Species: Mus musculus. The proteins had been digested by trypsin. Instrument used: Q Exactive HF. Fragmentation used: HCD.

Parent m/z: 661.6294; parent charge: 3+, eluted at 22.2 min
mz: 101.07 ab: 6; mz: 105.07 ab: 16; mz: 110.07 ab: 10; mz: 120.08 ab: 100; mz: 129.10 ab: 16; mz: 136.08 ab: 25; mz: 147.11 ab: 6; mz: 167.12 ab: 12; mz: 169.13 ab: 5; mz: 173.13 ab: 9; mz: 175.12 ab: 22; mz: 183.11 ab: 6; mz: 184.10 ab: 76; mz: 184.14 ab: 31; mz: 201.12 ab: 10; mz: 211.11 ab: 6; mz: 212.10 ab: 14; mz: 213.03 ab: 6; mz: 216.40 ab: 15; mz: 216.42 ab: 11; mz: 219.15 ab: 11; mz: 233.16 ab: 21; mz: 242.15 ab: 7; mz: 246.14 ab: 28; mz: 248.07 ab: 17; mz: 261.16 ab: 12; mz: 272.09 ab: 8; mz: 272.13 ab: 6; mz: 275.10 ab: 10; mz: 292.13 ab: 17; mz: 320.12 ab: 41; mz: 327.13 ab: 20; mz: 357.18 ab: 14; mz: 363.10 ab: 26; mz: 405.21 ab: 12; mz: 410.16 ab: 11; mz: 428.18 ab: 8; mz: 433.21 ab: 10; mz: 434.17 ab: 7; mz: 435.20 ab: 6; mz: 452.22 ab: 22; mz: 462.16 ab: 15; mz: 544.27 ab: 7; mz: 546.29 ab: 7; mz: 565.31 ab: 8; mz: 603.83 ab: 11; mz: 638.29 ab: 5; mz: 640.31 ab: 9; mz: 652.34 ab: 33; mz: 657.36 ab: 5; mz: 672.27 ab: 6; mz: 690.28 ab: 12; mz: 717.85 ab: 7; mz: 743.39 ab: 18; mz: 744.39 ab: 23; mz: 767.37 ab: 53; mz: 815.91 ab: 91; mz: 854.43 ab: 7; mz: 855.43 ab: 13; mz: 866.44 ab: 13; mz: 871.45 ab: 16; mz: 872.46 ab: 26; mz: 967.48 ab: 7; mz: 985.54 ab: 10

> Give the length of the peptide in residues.
Number of residues: 16.

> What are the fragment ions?
136.08 imm(Y); 175.12 y1; 248.07 b2; 272.13 y2-NH3; 327.13 int(PND); 363.10 b3; 428.18 int(PNDT); 434.17 a4; 435.20 y3-NH3; 452.22 y3; 462.16 b4; 565.31 y4; 652.34 y5; 672.27 b5-H2O; 690.28 b5; 767.37 y6; 866.44 y7; 967.48 y8

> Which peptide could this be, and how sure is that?
* SC(+57.02)DVK(+100.02)PNDTVDSLYNR (0.99)

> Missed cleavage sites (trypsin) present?
Zero.

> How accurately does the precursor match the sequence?
That is an error of -1.2 ppm, since the calculated m/z is 661.6302.

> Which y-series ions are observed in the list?
y1, y3, y4, y5, y6, y7 and y8.

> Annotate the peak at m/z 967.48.
It is y8 at m/z 967.48: the last 8 residues (TVDSLYNR), charge 1+.